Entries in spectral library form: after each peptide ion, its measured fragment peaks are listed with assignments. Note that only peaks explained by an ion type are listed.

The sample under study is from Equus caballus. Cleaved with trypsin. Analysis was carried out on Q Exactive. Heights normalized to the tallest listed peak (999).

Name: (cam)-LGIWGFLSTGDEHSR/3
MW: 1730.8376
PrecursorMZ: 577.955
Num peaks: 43
110.07 83 imm(H)
120.08 351 imm(F)
143.12 999 a1
158.09 17 y1-NH3
159.09 418 imm(W)
171.11 21 b1
173.13 17 int(LS-CO)
175.12 79 y1
177.10 86 int(GF-CO)
183.11 46 int(LS-H2O)
200.14 123 a2
201.12 40 int(LS)
205.10 69 int(GF)
228.13 500 b2
244.11 203 int(WG)
262.15 64 y2
267.11 18 int(EH)
272.18 29 int(IW-CO)
300.17 26 int(IW)
313.22 19 a3
318.18 22 int(GFL)
341.22 54 b3
357.19 28 int(GIW)
382.18 21 y3-NH3
391.18 80 int(WGF)
399.21 94 y3
401.18 29 y7 2+
414.21 33 int(GIWG)
444.69 35 y8 2+
510.24 23 y4-H2O
527.30 20 b4
528.25 179 y4
584.32 118 b5
643.28 35 y5
687.81 28 y12-NH3 2+
700.30 182 y6
801.35 164 y7
870.37 27 y8-H2O
871.36 30 y8-NH3
888.38 334 y8
1001.46 117 y9
1148.53 29 y10
1205.55 108 y11
Assignment confidence: 0.90

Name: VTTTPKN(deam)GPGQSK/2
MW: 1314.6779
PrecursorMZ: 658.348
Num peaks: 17
129.10 999 y1-H2O
130.09 296 y1-NH3
147.11 332 y1
173.13 622 a2
183.11 409 b2-H2O
201.12 622 b2
226.16 514 int(PK)
234.15 613 y2
284.16 493 b3-H2O
341.18 243 int(PKN(deam))
385.21 207 b4-H2O
457.24 240 y9 2+
516.28 358 y5
573.30 985 y6
688.33 768 y7
743.40 209 b7
913.48 813 y9
Assignment confidence: 0.99